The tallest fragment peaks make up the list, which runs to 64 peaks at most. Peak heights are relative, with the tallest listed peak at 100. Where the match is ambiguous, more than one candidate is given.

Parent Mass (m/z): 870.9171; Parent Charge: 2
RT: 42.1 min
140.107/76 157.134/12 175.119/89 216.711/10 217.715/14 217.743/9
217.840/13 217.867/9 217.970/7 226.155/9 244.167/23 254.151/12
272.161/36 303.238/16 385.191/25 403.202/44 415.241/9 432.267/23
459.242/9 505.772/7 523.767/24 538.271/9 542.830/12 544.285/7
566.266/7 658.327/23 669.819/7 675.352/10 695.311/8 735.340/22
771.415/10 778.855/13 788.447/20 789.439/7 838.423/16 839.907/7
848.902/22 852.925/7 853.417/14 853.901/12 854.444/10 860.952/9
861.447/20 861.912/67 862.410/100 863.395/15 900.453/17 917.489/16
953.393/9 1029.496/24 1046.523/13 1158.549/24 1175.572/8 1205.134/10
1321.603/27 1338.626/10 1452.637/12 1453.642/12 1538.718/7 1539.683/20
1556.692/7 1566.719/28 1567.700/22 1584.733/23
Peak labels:
y1 175.119
y3 432.267
y5 675.352
y6 788.447
y7 917.489
y7++ 459.242
y8 1046.523
y8++ 523.767
y9 1175.572
y10 1338.626
y10++ 669.819
y11++ 735.340
y12 1556.692
y12++ 778.855
b2 272.161
b3 403.202
b4 566.266
b5 695.311
b7 953.393
b12 1566.719
y3-NH3 415.241
y4-NH3 544.285
y5-NH3 658.327
y6-NH3 771.415
y7-NH3 900.453
y8-NH3 1029.496
y9-NH3 1158.549
y10-NH3 1321.603
y11-NH3 1452.637
y12-NH3 1539.683
b2-H2O 254.151
b3-H2O 385.191
a1 157.134
a2 244.167
a4 538.271
a12 1538.718
parent-H2O++ 861.912
parent-NH3++ 862.410
y11-NH3 isotope 1453.642
Best hit: [Propionyl]-KSMYEEEINETRR, probability 55% or K[Propionyl]SMYEEEINETRR, probability 35%
The doubt is over which residue is modified.
Measured neutral mass: 1739.820 Da

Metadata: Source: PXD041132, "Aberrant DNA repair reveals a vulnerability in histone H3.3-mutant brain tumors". This sample is of Homo sapiens origin. Sample details: strain: U2OS; material: cells (histone gel bands from total extract). For digestion, trypsin was used. Fragment spectra were generated by HCD and measured on Q Exactive HF.